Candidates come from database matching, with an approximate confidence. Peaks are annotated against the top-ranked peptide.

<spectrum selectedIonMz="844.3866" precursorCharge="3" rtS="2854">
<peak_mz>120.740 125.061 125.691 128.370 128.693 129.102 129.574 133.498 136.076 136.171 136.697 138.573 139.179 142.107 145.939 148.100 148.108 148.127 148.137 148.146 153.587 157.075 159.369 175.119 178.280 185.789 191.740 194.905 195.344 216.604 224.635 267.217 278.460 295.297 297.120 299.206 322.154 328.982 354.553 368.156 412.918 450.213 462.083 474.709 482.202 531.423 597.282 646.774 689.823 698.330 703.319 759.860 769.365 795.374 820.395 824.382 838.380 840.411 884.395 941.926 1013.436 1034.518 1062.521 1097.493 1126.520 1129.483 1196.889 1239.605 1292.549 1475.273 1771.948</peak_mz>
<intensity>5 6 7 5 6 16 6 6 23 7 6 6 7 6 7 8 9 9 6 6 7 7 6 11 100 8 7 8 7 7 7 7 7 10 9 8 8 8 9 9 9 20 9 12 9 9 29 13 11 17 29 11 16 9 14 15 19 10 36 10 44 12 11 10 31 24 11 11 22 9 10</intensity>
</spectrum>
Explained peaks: 175.119 [y1 +R] | 322.154 [y2 +M(ox)] | 450.213 [y3 +Q] | 597.282 [y4 +F] | 698.330 [y5 +T] | 769.365 [y6 +A] | 884.395 [y7 +D] | 1013.436 [y8 +E] | 1126.520 [y9 +L] | 1239.605 [y10 +L] | 138.573 [b2++ +KM(ox)] | 1129.483 [b10] | 1292.549 [b11 +Y] | 646.774 [b11++] | 703.319 [b12++ +L] | 759.860 [b13++ +L] | 824.382 [b14++ +E] | 820.395 [y7-CH4SO] | 1062.521 [y9-CH4SO] | 474.709 [b9-H2O++] | 838.380 [precursor-H2O+++] | 136.076 [imm Y]
Likeliest peptide: KM(ox)SESVSNSYYLLEDATFQM(ox)R (confidence 99%)
Formula: C108H167N27O39S2
Monoisotopic mass: 2530.1356 Da
Cleavages seen: 12 of 20
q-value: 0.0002
Organism: Bacillus subtilis
Precursor neutral mass: 2530.138 Da

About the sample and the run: The sample comes from Bacillus subtilis subsp. subtilis str. 168. Sample conditions: strain: 168; material: cells, soluble proteome; treatment: in-cell crosslinking with DSSO; extract: crosslinked peptides enriched by cation exchange and size exclusion chromatography. The digestion used trypsin. Mass spectrometer used: Orbitrap Fusion Lumos.